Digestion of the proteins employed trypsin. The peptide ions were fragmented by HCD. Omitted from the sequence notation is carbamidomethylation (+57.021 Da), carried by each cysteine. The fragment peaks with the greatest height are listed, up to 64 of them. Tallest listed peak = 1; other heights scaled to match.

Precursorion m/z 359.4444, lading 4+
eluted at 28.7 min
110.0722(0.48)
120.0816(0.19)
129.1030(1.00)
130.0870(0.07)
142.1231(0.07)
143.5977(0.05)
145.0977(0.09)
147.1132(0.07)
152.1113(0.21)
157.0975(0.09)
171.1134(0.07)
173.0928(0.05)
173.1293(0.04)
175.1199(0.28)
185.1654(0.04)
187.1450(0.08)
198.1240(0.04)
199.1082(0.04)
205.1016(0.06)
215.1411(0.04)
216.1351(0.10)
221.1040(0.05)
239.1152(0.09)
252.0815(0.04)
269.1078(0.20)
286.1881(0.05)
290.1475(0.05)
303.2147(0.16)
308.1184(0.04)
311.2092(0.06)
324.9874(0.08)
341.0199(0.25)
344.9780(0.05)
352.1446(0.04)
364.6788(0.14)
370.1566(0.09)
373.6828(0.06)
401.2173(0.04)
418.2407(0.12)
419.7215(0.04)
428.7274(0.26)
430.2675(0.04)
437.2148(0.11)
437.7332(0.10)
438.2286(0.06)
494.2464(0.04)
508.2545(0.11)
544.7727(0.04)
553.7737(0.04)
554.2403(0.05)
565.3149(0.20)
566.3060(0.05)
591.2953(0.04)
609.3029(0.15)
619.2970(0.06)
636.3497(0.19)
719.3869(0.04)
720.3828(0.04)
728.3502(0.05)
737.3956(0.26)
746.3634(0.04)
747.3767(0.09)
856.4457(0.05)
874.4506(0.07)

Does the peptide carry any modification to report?
No modification to report.

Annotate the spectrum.
y1	147.1132
y2	303.2147
y2++	152.1113
y3	418.2407
y4	565.3149
y5	636.3497
y6	737.3956
y7	874.4506
y7++	437.7332
y9++	553.7737
b2	216.1351
b4	430.2675
y1-H2O	129.1030
y1-NH3	130.0870
y2-NH3	286.1881
y2-NH3++	143.5977
y3-NH3	401.2173
y6-H2O	719.3869
y7-H2O	856.4457
y7-H2O++	428.7274
y8-H2O++	494.2464
y9-H2O++	544.7727
b2-H2O	198.1240
b2-NH3	199.1082
b3-H2O	311.2092
int TA-CO	145.0977
int TA	173.0928
int LT-CO	187.1450
int LT	215.1411
int HT-H2O	221.1040
int HT	239.1152
int MH	269.1078
int TMH-H2O	352.1446
int TMH	370.1566
H immonium	110.0722
F immonium	120.0816

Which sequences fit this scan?
SKLTMHTAFDRK
ID confidence: confident, 99%

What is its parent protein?
WD repeat and FYVE domain-containing protein 3 (WDFY3, Q8IZQ1), residues 3394 to 3405.

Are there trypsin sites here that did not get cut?
2 found, after K2 and R11.

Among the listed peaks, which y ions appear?
y1, y2, y3, y4, y5, y6, y7 and y9.

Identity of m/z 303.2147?
m/z 303.2147 is identified as y2, representing the last 2 residues (RK), charge 1+.